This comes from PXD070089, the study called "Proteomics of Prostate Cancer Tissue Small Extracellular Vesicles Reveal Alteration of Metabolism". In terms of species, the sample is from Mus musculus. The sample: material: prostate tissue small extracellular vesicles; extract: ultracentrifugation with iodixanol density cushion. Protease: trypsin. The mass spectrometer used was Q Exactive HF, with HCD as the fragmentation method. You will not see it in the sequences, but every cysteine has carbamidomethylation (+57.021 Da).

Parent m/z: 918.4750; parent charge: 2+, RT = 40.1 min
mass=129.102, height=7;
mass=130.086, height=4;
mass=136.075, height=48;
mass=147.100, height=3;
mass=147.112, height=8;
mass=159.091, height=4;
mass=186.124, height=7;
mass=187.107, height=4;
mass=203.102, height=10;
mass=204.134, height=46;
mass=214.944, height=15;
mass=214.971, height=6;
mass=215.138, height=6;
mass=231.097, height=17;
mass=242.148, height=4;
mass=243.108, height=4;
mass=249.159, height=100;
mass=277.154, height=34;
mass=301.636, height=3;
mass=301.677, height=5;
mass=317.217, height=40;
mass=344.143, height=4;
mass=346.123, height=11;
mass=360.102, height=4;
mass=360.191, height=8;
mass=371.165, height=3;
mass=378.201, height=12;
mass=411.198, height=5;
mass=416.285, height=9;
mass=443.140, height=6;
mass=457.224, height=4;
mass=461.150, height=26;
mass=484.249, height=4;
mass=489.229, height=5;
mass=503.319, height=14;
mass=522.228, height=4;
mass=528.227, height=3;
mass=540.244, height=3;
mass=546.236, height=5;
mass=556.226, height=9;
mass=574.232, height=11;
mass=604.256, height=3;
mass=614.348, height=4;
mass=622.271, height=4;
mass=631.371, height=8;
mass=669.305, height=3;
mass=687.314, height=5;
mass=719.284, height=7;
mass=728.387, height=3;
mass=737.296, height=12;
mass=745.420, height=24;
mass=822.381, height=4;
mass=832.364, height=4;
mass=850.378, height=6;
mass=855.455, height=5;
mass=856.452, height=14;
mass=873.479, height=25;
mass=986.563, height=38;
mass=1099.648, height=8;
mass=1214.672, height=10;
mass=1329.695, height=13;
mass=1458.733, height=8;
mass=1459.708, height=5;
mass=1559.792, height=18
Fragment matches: 147.112 is y1, 204.134 is y2, 317.217 is y3, 416.285 is y4, 503.319 is y5, 631.371 is y6, 745.420 is y7, 873.479 is y8, 986.563 is y9, 1099.648 is y10, 1214.672 is y11, 1329.695 is y12, 1458.733 is y13, 1559.792 is y14, 277.154 is b2, 378.201 is b3, 622.271 is b5, 737.296 is b6, 850.378 is b7, 129.102 is y1-H2O, 130.086 is y1-NH3, 186.124 is y2-H2O, 187.107 is y2-NH3, 614.348 is y6-NH3, 728.387 is y7-NH3, 855.455 is y8-H2O, 856.452 is y8-NH3, 360.191 is b3-H2O, 489.229 is b4-H2O, 604.256 is b5-H2O, 719.284 is b6-H2O, 832.364 is b7-H2O, 249.159 is a2, 822.381 is a7, 203.102 is internal-TE-CO, 215.138 is internal-IT, 231.097 is internal-TE, 242.148 is internal-IQ, 243.108 is internal-QN, 344.143 is internal-DDI, 346.123 is internal-TED, 360.102 is internal-EDD, 371.165 is internal-QNQ, 457.224 is internal-DDII, 461.150 is internal-TEDD, 484.249 is internal-IQNQ, 136.075 is immonium Y
What it could be: {"YITEDDIIQNQSVLGK": "99%"}
Modifications: none
Elemental formula: C80H130N20O29
Theoretical neutral mass: 1834.9313 Da
Intensity explained: 87%
Bond coverage: 14 of 15
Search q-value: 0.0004
Source protein: CUB and zona pellucida-like domain-containing protein 1 (Cuzd1, P70412)
Position in protein: 377-392
Protein's organism: Mus musculus
Measured neutral mass: 1834.935 Da
Cleavage: one end was not made by the enzyme